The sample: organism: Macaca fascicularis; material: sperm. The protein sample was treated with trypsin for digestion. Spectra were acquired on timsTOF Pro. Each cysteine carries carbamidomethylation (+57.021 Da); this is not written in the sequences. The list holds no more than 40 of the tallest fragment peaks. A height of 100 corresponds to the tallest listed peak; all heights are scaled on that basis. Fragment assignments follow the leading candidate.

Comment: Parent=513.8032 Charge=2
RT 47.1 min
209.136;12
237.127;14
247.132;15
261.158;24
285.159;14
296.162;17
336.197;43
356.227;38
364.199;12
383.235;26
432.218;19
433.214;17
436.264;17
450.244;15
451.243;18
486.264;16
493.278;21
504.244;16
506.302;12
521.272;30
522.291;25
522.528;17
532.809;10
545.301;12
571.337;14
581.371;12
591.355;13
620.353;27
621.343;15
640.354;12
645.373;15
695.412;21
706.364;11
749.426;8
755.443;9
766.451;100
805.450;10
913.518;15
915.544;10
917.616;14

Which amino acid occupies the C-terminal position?
K (lysine).

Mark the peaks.
383.235 -> y3 +HVK; 581.371 -> y5 +VV; 695.412 -> y6 +N; 766.451 -> y7 +A; 913.518 -> y8 +F; 261.158 -> b2 +LF; 545.301 -> b5 +ANV; 749.426 -> y7-NH3; 336.197 -> internal-VVH; 432.218 -> internal-FANV; 450.244 -> internal-NVVH

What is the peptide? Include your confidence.
- LFANVVHVK (99%)

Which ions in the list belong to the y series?
y3, y5, y6, y7 and y8.

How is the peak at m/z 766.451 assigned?
m/z 766.451 = y7; the last 7 residues (ANVVHVK), charge 1+.

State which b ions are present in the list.
b2 and b5.

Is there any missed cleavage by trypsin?
No missed sites.